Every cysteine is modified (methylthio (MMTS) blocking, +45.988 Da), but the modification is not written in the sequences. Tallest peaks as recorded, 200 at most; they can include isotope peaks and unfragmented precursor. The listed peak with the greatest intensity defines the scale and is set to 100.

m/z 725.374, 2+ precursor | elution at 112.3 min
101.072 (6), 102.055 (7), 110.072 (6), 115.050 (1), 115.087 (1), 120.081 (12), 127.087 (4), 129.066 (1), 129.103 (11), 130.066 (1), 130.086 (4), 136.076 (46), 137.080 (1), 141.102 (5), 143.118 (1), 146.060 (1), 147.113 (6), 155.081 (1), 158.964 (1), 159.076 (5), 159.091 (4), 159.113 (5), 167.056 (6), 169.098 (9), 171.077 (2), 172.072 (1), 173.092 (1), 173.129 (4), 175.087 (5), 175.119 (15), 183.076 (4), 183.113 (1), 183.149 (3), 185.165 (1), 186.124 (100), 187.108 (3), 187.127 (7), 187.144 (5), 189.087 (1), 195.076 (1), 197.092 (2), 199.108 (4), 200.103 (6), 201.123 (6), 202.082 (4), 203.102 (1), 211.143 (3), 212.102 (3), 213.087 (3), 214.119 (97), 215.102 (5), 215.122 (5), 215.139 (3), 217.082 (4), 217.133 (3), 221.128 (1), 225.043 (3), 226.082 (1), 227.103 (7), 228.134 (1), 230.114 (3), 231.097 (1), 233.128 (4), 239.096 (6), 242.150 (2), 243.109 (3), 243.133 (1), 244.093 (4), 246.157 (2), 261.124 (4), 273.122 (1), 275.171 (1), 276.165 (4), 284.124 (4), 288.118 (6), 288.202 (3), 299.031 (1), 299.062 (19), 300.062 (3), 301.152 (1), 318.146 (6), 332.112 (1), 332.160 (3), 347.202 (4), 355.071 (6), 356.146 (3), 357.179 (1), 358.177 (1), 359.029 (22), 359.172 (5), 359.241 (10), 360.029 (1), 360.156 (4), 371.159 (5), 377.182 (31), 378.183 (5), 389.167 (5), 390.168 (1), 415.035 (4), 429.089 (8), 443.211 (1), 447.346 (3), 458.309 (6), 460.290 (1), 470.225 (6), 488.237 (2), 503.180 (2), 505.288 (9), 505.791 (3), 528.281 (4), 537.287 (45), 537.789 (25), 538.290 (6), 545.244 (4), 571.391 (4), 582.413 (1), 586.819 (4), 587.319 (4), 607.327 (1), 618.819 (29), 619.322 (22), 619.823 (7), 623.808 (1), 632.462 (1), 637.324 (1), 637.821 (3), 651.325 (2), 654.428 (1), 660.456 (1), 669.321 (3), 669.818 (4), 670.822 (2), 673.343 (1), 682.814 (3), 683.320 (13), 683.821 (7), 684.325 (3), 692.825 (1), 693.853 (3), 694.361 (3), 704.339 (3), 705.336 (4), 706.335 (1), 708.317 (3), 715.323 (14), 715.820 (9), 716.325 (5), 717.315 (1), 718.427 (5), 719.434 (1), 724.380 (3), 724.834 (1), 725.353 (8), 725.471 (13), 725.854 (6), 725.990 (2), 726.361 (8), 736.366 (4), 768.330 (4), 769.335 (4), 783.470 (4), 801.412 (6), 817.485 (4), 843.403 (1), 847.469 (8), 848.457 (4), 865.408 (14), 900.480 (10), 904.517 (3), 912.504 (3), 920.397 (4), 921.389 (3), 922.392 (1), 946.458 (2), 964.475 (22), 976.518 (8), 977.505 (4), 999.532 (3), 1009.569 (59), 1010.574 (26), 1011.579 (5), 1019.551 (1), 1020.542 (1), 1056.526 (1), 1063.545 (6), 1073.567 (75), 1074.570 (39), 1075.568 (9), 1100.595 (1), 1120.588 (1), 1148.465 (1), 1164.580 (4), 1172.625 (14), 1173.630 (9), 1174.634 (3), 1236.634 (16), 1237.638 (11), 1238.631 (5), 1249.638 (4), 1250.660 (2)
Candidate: NVYPEEM(+15.99)IVALR
Estimated probability: 0.99
Molecular formula: C64H104N16O20S
Calculated monoisotopic mass: 1448.7334 Da
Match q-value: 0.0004
Organism: Homo sapiens
Neutral mass: 1448.733 Da
Residues the ladder does not order: N1-V2
Ion assignments:
186.124 → a2
214.119 → b2
1073.567 → y9
1009.569 → y9-CH4SO
136.076 → imm Y
537.287 → y9++
1074.570 → y9 isotope
377.182 → b3
618.819 → y10++
1010.574 → y9-CH4SO isotope
537.789 → y9++ isotope
619.322 → y10++ isotope
1236.634 → y10
175.119 → y1
1172.625 → y10-CH4SO
1237.638 → y10 isotope
359.241 → y3
1075.568 → y9 2nd isotope
505.288 → y9-CH4SO++
1173.630 → y10-CH4SO isotope
976.518 → y8
847.469 → y7
187.127 → a2 isotope
227.103 → int(PE)
102.055 → imm E
619.823 → y10++ 2nd isotope
458.309 → y4
538.290 → y9++ 2nd isotope
1011.579 → y9-CH4SO 2nd isotope
1238.631 → y10 2nd isotope
215.122 → b2 isotope
359.172 → b3-H2O
378.183 → b3 isotope
718.427 → y6
261.124 → int(YP)
586.819 → y10-CH4SO++
587.319 → y10-CH4SO++ isotope
360.156 → b3-NH3
199.108 → int(PE-CO)
783.470 → y7-CH4SO
528.281 → y9-H2O++
233.128 → int(YP-CO)
571.391 → y5
356.146 → int(PEE)
505.791 → y9-CH4SO++ isotope
288.202 → y2
1174.634 → y10-CH4SO 2nd isotope
197.092 → b2-NH3
503.180 → int(PEEM(+15.99))
654.428 → y6-CH4SO
390.168 → int(YPE)
719.434 → y6 isotope
137.080 → imm Y isotope

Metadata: Sample: Homo sapiens. Experimental condition: strain: HEK293T; material: cells (anti-FLAG immunoprecipitate); time: 48 h after transfection. Digestion protease: trypsin. Note that the data were acquired on Q Exactive with HCD fragmentation.